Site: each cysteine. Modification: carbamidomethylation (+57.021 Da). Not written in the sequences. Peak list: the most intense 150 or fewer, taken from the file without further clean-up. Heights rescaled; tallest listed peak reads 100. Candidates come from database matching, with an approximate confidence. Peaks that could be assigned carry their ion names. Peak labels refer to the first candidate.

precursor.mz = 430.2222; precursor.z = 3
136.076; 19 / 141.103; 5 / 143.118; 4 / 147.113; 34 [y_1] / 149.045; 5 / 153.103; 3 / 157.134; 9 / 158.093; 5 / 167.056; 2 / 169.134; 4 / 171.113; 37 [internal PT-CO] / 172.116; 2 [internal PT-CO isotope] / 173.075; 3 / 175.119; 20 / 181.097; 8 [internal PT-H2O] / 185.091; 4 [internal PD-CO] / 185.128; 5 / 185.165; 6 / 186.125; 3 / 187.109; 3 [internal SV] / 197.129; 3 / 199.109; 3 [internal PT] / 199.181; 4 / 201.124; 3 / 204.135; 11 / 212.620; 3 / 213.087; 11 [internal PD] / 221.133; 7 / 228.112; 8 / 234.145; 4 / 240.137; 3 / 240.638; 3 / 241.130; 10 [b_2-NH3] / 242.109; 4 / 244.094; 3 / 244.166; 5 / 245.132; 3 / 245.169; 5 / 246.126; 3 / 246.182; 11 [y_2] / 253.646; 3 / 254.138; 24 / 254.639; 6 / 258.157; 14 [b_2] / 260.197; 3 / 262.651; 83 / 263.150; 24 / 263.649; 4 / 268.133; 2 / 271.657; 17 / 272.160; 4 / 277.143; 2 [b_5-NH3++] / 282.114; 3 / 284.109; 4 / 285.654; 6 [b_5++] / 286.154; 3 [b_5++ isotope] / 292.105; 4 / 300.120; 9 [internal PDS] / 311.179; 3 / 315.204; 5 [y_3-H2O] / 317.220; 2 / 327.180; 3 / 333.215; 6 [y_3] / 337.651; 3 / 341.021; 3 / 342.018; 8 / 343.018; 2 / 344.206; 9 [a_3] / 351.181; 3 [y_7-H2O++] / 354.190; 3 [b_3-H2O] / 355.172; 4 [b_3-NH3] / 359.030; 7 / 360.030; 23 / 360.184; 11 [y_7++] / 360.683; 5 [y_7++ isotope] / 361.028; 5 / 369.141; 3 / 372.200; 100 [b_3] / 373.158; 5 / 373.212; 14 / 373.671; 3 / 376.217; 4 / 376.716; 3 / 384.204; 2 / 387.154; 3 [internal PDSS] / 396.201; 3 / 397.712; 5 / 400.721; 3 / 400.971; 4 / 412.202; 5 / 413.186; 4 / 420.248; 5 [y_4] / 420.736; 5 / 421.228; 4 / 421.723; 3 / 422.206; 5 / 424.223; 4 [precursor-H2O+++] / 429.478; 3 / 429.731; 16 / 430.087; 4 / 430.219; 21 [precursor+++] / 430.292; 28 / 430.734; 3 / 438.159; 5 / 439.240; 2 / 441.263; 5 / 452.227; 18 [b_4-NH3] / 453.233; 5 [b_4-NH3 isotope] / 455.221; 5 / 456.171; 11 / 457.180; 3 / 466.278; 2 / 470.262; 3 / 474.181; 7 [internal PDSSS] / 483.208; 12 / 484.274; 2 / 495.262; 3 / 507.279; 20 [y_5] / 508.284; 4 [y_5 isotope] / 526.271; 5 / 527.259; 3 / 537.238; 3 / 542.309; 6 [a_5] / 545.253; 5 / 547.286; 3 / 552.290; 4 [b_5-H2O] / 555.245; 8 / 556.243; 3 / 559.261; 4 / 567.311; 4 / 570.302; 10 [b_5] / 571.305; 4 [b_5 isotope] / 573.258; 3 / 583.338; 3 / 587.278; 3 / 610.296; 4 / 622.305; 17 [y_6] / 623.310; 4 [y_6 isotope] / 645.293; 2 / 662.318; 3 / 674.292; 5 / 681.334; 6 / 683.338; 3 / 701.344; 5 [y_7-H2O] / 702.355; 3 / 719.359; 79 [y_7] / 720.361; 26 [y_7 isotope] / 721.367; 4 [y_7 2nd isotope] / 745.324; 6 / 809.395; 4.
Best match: TRNPTPDSSSVK, 0.99
Calculated mass: 1287.6419 Da
Precursor mass error: +2.2 ppm
Bonds covered: 9 of 11
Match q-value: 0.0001

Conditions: The sample derives from Bombyx mori. Experimental condition: material: whole animal; time: pupa, day 3 post-pupation; stage: pupa. Protease used: trypsin. Peptides were fragmented with HCD and the spectra were recorded on Orbitrap Exploris 480.